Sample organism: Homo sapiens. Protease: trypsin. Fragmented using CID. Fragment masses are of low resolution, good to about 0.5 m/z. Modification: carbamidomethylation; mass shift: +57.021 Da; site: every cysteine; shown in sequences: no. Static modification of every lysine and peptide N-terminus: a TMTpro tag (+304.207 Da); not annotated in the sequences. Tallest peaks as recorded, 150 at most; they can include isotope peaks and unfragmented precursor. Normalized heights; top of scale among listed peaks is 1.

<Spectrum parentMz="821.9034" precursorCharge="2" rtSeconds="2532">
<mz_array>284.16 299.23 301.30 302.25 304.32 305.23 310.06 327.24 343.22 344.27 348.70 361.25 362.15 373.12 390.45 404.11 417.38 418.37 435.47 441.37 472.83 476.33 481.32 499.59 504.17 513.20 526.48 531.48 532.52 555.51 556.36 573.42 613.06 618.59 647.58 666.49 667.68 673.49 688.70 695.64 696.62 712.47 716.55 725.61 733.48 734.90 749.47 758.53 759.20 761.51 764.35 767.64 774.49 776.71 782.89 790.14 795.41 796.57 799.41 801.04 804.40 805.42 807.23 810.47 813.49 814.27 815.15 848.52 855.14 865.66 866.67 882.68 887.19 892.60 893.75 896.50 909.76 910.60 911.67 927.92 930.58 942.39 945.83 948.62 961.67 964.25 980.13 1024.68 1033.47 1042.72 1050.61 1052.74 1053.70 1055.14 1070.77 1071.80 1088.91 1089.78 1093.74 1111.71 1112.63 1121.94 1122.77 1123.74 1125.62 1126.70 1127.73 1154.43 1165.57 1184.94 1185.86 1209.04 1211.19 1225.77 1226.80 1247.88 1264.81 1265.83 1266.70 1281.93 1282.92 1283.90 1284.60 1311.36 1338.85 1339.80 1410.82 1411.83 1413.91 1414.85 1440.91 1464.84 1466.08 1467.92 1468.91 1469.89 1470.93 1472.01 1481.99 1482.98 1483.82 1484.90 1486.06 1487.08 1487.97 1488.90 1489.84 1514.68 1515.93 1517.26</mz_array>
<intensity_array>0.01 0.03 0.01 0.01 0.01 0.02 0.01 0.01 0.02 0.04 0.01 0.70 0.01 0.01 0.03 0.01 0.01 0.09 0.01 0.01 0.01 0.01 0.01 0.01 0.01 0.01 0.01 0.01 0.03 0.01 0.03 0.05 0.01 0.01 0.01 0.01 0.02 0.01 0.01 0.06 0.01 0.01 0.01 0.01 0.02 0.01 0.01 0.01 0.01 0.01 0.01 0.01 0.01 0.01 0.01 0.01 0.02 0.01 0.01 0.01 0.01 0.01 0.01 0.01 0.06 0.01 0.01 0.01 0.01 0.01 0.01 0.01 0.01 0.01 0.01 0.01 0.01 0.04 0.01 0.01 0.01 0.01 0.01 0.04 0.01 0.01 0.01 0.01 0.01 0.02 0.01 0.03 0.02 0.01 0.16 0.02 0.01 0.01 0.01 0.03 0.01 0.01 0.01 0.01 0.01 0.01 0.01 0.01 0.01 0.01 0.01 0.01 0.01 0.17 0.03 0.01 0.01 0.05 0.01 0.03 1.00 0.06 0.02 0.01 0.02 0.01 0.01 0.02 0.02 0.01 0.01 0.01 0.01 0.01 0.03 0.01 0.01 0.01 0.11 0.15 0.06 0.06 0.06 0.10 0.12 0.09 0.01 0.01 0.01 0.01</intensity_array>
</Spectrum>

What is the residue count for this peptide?
It contains 10 residues.

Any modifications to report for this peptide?
No, none to report.

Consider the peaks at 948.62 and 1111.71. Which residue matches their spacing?
The spacing of 163.09 matches tyrosine (Y), whose residue mass is 163.06.

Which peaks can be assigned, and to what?
- 361.25: y2
- 573.42: y4
- 948.62: y7
- 1111.71: y8
- 1225.77: y9
- 418.37: b1
- 532.52: b2
- 695.64: b3
- 910.60: b5
- 1070.77: b6
- 1282.92: b8
- 1468.91: b9
- 344.27: y2-NH3
- 1052.74: b6-H2O
- 1265.83: b8-NH3
- 390.45: a1
- 667.68: a3
- 1042.72: a6
- 362.15: y2 13C
- 696.62: b3 13C
- 911.67: b5 13C
- 1071.80: b6 13C
- 1112.63: y8 13C
- 1226.80: y9 13C
- 1266.70: b8-NH3 13C
- 1283.90: b8 13C
- 1469.89: b9 13C

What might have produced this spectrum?
INYQSCPDWR
Assignment confidence: near certain, 99%